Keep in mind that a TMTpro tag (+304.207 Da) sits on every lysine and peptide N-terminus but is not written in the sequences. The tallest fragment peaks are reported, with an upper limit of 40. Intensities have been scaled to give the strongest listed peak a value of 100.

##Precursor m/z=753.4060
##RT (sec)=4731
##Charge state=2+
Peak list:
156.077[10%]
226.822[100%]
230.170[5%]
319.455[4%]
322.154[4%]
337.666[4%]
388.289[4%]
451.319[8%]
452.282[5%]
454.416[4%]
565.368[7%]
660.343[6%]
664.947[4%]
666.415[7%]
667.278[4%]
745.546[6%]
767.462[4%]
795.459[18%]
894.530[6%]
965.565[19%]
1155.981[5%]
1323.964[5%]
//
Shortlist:
- FITEVAWQAH (confidence 99%)
Molecular formula: C65[13C]7H105N15[15N]2O18; Calculated monoisotopic mass: 1504.7999 Da; Explained intensity: 32%; Backbone bonds with an ion: 7 of 9; Neutral mass: 1504.797 Da; Termini: one end was not made by the enzyme; Residues the ladder does not order: W7-A9
Annotation: 965.565 b6 | 795.459 b4 | 156.077 y1 | 565.368 b2 | 666.415 b3 | 894.530 b5 | 452.282 b1 | 767.462 a4

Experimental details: The protease used was trypsin. MS used: Orbitrap Fusion Lumos.